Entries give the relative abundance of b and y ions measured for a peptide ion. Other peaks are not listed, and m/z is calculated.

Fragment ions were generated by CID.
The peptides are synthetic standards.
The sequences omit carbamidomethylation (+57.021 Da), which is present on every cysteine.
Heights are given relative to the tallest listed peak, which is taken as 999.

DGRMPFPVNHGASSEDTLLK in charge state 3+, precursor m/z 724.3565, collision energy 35
237.668 5 y4++
260.197 102 y2
279.129 31 b5++
295.181 36 y5++
329.157 61 b3
373.281 34 y3
401.189 69 b7++
403.219 63 y7++
450.723 53 b8++
460.197 130 b4
474.329 313 y4
482.253 44 y9++
507.745 155 b9++
557.250 140 b5
576.274 456 b10++
579.293 528 y11++
589.356 156 y5
604.785 446 b11++
636.315 399 y12++
640.304 397 b12++
683.820 269 b13++
704.318 848 b6
718.398 143 y6
734.376 240 y14++
791.857 140 b15++
801.371 182 b7
805.430 170 y7
807.910 183 y15++
849.370 804 b16++
856.436 268 y16++
892.462 406 y8
899.894 283 b17++
900.440 667 b8
921.956 271 y17++
956.436 575 b18++
963.499 543 y9
1012.978 445 b19++
1014.483 508 b9
1020.521 999 y10
1028.518 50 y19++
1151.542 28 b10
1157.580 357 y11
1208.563 23 b11
1271.623 66 y12
1279.600 10 b12
1370.691 20 y13
1911.865 5 b18

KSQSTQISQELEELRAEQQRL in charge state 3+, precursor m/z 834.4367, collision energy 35
288.203 1 y2
330.669 2 b6++
337.185 1 y5++
344.193 8 b3
387.211 1 b7++
416.262 7 y3
431.225 11 b4
450.754 31 y7++
507.296 108 y8++
532.273 15 b5
544.320 63 y4
559.278 3 b10++
571.817 70 y9++
615.820 5 b11++
636.339 25 y10++
660.331 16 b6
673.363 16 y5
680.341 4 b12++
692.881 67 y11++
744.400 51 y6
757.402 63 y12++
773.415 43 b7
801.404 4 b14++
821.431 46 y13++
860.447 7 b8
864.947 393 y14++
879.455 19 b15++
900.501 6 y7
914.974 8 b16++
921.489 246 y15++
979.495 69 b17++
985.519 238 y16++
988.506 9 b9
1013.585 14 y8
1036.043 284 y17++
1079.559 482 y18++
1107.553 13 b19++
1117.548 21 b10
1142.628 6 y9
1143.588 321 y19++
1185.604 14 b20++
1187.104 999 y20++
1230.632 7 b11
1271.670 1 y10
1359.675 11 b12
1384.754 3 y11
1488.718 11 b13
1601.802 1 b14
1757.903 1 b15

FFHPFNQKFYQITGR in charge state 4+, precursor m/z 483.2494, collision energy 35
167.098 26 y3++
175.119 30 y1
216.605 5 b3++
223.640 37 y4++
232.140 110 y2
265.132 1 b4++
287.669 8 y5++
295.144 23 b2
333.188 902 y3
338.666 30 b5++
369.201 16 y6++
380.877 11 y9+++
395.687 66 b6++
398.535 23 b9+++
432.203 234 b3
442.735 16 y7++
446.272 579 y4
452.889 53 b10+++
459.716 87 b7++
506.782 64 y8++
523.764 31 b8++
529.256 18 b4
533.270 62 b12+++
545.951 96 y13+++
570.812 60 y9++
574.331 31 y5
597.298 31 b9++
627.833 70 y10++
676.324 31 b5
678.830 158 b10++
701.367 12 y11++
737.394 8 y6
742.859 999 b11++
749.894 66 y12++
790.367 29 b6
799.401 119 b12++
818.423 4 y13++
849.925 1 b13++
878.436 1 b14++
884.462 8 y7
918.426 21 b7
1012.557 1 y8
1046.521 3 b8
1140.616 2 y9
1193.589 1 b9
1356.652 1 b10

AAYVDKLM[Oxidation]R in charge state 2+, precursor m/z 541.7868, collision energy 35
175.119 25 y1
282.170 12 y4++
306.145 255 b3
322.154 48 y2
339.684 19 y5++
381.213 2 b7++
389.218 152 y6++
405.213 66 b4
435.238 158 y3
454.731 3 b8++
470.750 999 y7++
506.268 225 y8++
520.240 128 b5
563.333 323 y4
648.335 26 b6
678.360 531 y5
761.419 55 b7
777.429 291 y6
908.455 53 b8
940.492 101 y7
1011.529 4 y8

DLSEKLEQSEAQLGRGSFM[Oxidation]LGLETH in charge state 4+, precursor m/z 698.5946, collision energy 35
229.118 54 b2
250.129 3 y4++
257.124 48 y2
278.640 6 y5++
287.148 1 b5++
316.150 18 b3
343.690 3 b6++
386.167 99 y3
408.211 3 b7++
408.700 57 y7++
421.877 7 y11+++
478.578 29 y13+++
499.251 274 y4
515.756 84 b9++
544.944 120 y15+++
554.261 29 y10++
556.273 616 y5
573.288 54 b5
580.278 157 b10++
581.295 73 b16+++
615.796 226 b11++
616.969 193 y17+++
632.311 81 y11++
659.329 44 b18+++
659.655 44 y18+++
660.822 999 y12++
669.357 285 y6
679.825 216 b12++
686.372 64 b6
702.669 187 y19+++
736.367 534 b13++
746.035 213 b20+++
781.393 400 y14++
783.062 184 y21+++
815.415 150 b7
816.912 569 y15++
826.076 108 y22+++
842.929 145 b15++
845.751 78 b23+++
871.439 65 b16++
879.434 42 b24+++
881.433 216 y16++
914.955 319 b17++
924.949 210 y17++
943.473 161 b8
963.460 44 y8
988.490 319 b18++
988.978 319 y18++
1030.505 52 b9
1050.492 4 y9
1053.500 74 y19++
1062.007 713 b19++
1107.514 19 y10
1110.042 16 y20++
1118.549 14 b20++
1147.060 155 b21++
1159.548 102 b10
1203.602 3 b22++
1230.585 58 b11
1238.610 1 y22++
1263.615 5 y11
1282.126 1 y23++
1318.647 1 b24++
1338.668 1 y24++
1358.643 24 b12
1471.728 1 b13
1528.749 1 b14
1561.779 1 y14

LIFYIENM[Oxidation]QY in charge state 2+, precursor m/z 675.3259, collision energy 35
227.175 109 b2
310.140 98 y2
374.244 234 b3
457.175 124 y3
537.307 554 b4
571.218 813 y4
650.391 999 b5
700.261 650 y5
779.434 700 b6
813.345 540 y6
893.477 118 b7
976.408 249 y7
1040.512 118 b8
1123.476 101 y8
1168.571 305 b9

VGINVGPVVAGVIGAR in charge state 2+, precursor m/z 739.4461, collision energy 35
246.156 4 y2
270.181 7 b3
303.178 38 y3
384.224 89 b4
416.262 56 y4
421.266 11 y9++
469.793 24 y10++
483.293 152 b5
498.303 17 y11++
515.330 12 y5
540.314 72 b6
547.838 10 y12++
572.352 111 y6
604.859 68 y13++
637.367 10 b7
643.389 163 y7
661.401 36 y14++
742.457 6 y8
835.504 28 b9
841.525 14 y9
906.541 34 b10
938.578 445 y10
963.562 9 b11
995.600 999 y11
1062.631 30 b12
1094.668 119 y12
1175.715 30 b13
1208.711 26 y13
1232.736 5 b14
1303.773 11 b15
1321.795 1 y14
1378.817 1 y15

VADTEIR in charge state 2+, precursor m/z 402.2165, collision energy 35
171.113 302 b2
175.119 32 y1
286.140 77 b3
288.203 64 y2
317.164 18 y5++
352.682 7 y6++
387.187 48 b4
417.246 66 y3
516.230 26 b5
518.293 138 y4
629.314 17 b6
633.320 999 y5
704.357 172 y6

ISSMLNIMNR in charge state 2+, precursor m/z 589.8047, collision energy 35
175.119 101 y1
201.123 15 b2
288.155 261 b3
289.162 50 y2
324.168 37 y5++
419.196 415 b4
420.202 117 y3
446.231 32 y7++
532.280 863 b5
533.263 251 y9++
533.286 251 y4
646.323 999 b6
647.329 334 y5
759.407 850 b7
760.413 345 y6
890.447 139 b8
891.454 82 y7
978.486 9 y8
1004.490 79 b9
1065.518 2 y9

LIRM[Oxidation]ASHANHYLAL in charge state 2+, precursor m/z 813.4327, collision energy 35
316.223 2 y3
383.277 18 b3
401.216 2 y7++
413.224 2 b7++
448.742 3 b8++
479.286 15 y4
505.764 17 b9++
513.262 3 y9++
530.312 6 b4
574.293 226 b10++
601.349 36 b5
616.345 64 y5
622.298 6 y11++
655.825 535 b11++
688.381 44 b6
700.349 79 y12++
712.367 884 b12++
730.388 64 y6
747.885 999 b13++
756.891 71 y13++
801.425 37 y7
825.440 49 b7
896.477 83 b8
938.484 29 y8
1010.520 109 b9
1025.516 26 y9
1096.553 11 y10
1147.579 56 b10
1243.589 15 y11
1310.642 3 b11
1399.690 1 y12
1423.726 1 b12

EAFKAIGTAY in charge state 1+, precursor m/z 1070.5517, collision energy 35
348.155 33 b3
354.166 4 y3
411.187 11 y4
476.250 132 b4
524.271 91 y5
547.287 284 b5
595.309 61 y6
660.372 532 b6
717.393 164 b7
723.404 141 y7
818.441 335 b8
870.472 151 y8
889.478 999 b9
941.509 51 y9

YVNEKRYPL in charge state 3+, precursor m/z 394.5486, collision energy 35
132.102 5 y1
229.155 11 y2
263.139 69 b2
274.663 1 y4++
338.711 44 y5++
377.182 10 b3
403.232 7 y6++
460.253 999 y7++
477.246 4 b7++
506.225 5 b4
509.788 316 y8++
525.772 18 b8++
548.319 8 y4
634.320 1 b5
676.414 10 y5
790.421 1 b6
805.457 1 y6
919.500 1 y7
953.484 1 b7